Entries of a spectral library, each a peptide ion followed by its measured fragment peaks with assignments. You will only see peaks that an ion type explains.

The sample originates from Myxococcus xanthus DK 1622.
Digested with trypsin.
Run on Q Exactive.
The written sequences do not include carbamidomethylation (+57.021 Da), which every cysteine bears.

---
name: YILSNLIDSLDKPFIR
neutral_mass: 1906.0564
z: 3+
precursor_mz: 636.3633
moz: [136.076, 173.129, 175.119, 199.180, 200.139, 201.124, 202.082, 227.175, 228.135, 229.117, 249.160, 277.154, 297.155, 315.166, 428.252, 532.325, 602.343, 658.877, 660.420, 715.902, 759.419, 775.445, 806.953, 815.956, 816.460, 975.558, 1090.589, 1203.664]
int: [94, 4, 27, 3, 6, 6, 16, 4, 4, 3, 100, 34, 3, 32, 12, 18, 11, 5, 25, 4, 13, 13, 4, 18, 21, 13, 38, 18]
annotation: ["Y immonium", "internal LS-CO", "y1", "internal IL-CO", "internal NL-CO", "internal LS", "internal SN", "internal IL", "internal NL", "internal ID", "a2", "b2", "internal LSN-H2O", "internal LSN", "internal ILSN", "y4", "y10(2+)", "y11(2+)", "y5", "y12(2+)", "y13(2+)", "y6", "y14-H2O(2+)", "y14(2+)", "y14(2+) isotope", "y8", "y9", "y10"]
Assignment confidence: good, 90%

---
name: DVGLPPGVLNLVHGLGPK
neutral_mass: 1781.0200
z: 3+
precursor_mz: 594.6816
moz: [127.087, 129.102, 147.113, 155.082, 167.118, 187.108, 195.113, 215.103, 226.156, 244.165, 252.135, 254.150, 272.124, 301.187, 304.679, 351.202, 357.213, 365.192, 367.236, 385.208, 414.272, 471.293, 481.278, 578.334, 602.364, 608.352, 642.382, 650.890, 699.416, 707.420, 820.503, 934.545, 1047.631, 1203.727, 1300.777]
int: [5, 3, 2, 6, 2, 69, 1, 41, 4, 6, 2, 7, 64, 11, 2, 6, 7, 1, 3, 3, 3, 10, 2, 4, 3, 12, 2, 23, 100, 7, 4, 7, 8, 4, 9]
annotation: ["internal PG-CO", "y1-H2O", "y1", "internal PG", "internal PP-CO", "a2", "internal PP", "b2", "y2-H2O", "y2", "internal PPG", "internal PGV", "b3", "y3", "y6(2+)", "internal PPGV", "a4", "internal HGLG", "internal VGLP", "b4", "y4", "y5", "internal PGVLN", "internal PPGVLN", "y12(2+)", "y6", "y13-NH3(2+)", "y13(2+)", "y14(2+)", "y7", "y8", "y9", "y10", "y12", "y13"]
Assignment confidence: firm, 99%

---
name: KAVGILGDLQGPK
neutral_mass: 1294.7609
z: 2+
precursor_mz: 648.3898
moz: [101.071, 101.108, 129.102, 130.086, 147.113, 182.129, 183.113, 200.139, 226.155, 228.135, 244.165, 281.197, 299.208, 301.186, 396.225, 441.317, 469.313, 542.330, 639.877, 714.377, 827.462, 940.547, 997.568, 1096.636, 1167.670]
int: [4, 12, 100, 14, 31, 5, 7, 12, 8, 10, 9, 8, 12, 13, 7, 6, 9, 10, 4, 20, 28, 6, 26, 20, 13]
annotation: ["Q immonium", "a1", "y1-H2O", "y1-NH3", "y1", "b2-H2O", "b2-NH3", "b2", "y2-H2O", "internal AVG", "y2", "b3-H2O", "b3", "y3", "internal LQGP", "a5", "b5", "y5", "p-NH3(2+)", "y7", "y8", "y9", "y10", "y11", "y12"]
Assignment confidence: firm, 99%

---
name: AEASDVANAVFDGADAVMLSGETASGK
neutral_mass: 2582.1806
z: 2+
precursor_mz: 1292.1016
moz: [186.088, 201.087, 204.134, 257.124, 272.124, 274.103, 285.156, 291.167, 356.193, 362.204, 373.173, 456.169, 463.251, 474.182, 545.255, 555.242, 573.251, 592.294, 626.276, 644.289, 649.315, 736.347, 740.321, 741.308, 758.337, 811.357, 812.347, 829.368, 849.429, 911.412, 928.433, 980.472, 1079.538, 1150.581, 1265.604, 1336.644, 1393.665, 1508.692, 1637.753, 1655.762, 1754.828, 1825.883, 1922.876, 1939.913, 2010.967]
int: [3, 17, 8, 4, 15, 10, 4, 23, 8, 13, 14, 17, 23, 17, 9, 22, 25, 4, 10, 12, 37, 56, 8, 17, 13, 9, 16, 46, 39, 9, 14, 70, 16, 29, 18, 10, 49, 35, 10, 100, 38, 18, 4, 28, 19]
annotation: ["internal AN", "b2", "y2", "internal ANA", "b3", "internal ASD", "internal VAN", "y3", "internal VANA", "y4", "internal ASDV", "b5-H2O", "y5", "b5", "a6", "b6-H2O", "b6", "y6", "b7-H2O", "b7", "y7", "y8", "b8-H2O", "b8-NH3", "b8", "b9-H2O", "b9-NH3", "b9", "y9", "b10-NH3", "b10", "y10", "y11", "y12", "y13", "y14", "y15", "y16", "y17-H2O", "y17", "y18", "y19", "y20-NH3", "y20", "y21"]
Assignment confidence: firm, 99%